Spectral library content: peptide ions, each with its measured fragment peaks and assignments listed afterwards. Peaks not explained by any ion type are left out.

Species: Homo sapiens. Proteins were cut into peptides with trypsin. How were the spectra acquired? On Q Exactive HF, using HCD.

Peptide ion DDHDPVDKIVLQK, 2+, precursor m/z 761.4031
(483.147 100) "b4"
(1039.651 68) "y9"
(253.093 60) "int. DH"
(368.120 48) "b3"
(129.102 41) "y1-H2O"
(258.145 27) "y2-NH3"
(388.256 26) "y3"
(147.113 23) "y1"
(1154.674 22) "y10"
(257.161 21) "y2-H2O"
(652.402 20) "int. PVDKIV"
(275.171 18) "y2"
(350.109 17) "b3-H2O"
(487.325 16) "y4"
(794.296 15) "b7"
(242.150 14) "int. LQ"
(440.250 13) "int. PVDK"
(679.271 13) "b6"
(1134.537 13) "b10"
(553.333 12) "int. PVDKI"
(213.087 12) "int. DP"
(922.388 11) "b8"
(130.086 10) "y1-NH3"
(465.137 10) "b4-H2O"
ID confidence: 0.99